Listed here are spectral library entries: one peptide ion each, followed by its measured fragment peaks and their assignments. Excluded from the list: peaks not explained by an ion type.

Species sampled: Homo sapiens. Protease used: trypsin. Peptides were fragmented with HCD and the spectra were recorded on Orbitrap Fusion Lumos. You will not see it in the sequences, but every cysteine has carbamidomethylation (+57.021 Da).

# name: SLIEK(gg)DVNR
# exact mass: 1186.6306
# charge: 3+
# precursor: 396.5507
Ion m/z    norm. int. Annotation
--------------------------------
112.086    5          imm. R-NH3
173.128    100        a2
175.119    25         y1
201.123    25         b2
289.162    17         y2
388.230    20         y3
503.258    40         y4
745.393    31         y5
874.440    18         y6
END
Confidence in the match: 99%

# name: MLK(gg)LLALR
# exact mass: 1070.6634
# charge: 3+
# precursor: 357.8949
Ion m/z    norm. int. Annotation
--------------------------------
104.052    41         imm. M
175.118    100        y1
217.136    88         a2
245.131    16         b2
271.176    19         y2-NH3
342.213    23         y3-NH3
472.324    86         y4
487.268    32         b3
585.409    81         y5
END
Confidence in the match: 98%

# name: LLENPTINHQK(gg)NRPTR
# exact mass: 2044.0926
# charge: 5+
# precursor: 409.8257
Ion m/z    norm. int. Annotation
--------------------------------
171.113    15         int(PT-CO)
175.118    12         y1
181.096    7          int(PT-H2O)
187.144    26         int(TI-CO)
197.128    11         int(TI-H2O)
199.107    8          int(PT)
199.180    49         a2
215.139    29         int(TI)
227.175    29         b2
243.135    11         int(LE)
244.093    9          int(EN)
252.109    9          int(NH)
356.219    11         b3
357.177    10         int(LEN)
373.221    14         y3
384.213    28         y8+++
422.228    45         y9+++
443.256    13         y6++
459.921    36         y10+++
470.261    10         b4
493.603    25         y11+++
498.775    11         y7-NH3++
507.285    60         y7++
525.956    21         y12+++
567.295    10         y8-NH3++
575.814    63         y8++
632.836    92         y9++
633.334    100        y9++ 13C
689.376    20         y10++
689.878    30         y10++ 13C
739.902    19         y11++
779.429    20         y12-H2O++
END
Confidence in the match: 99%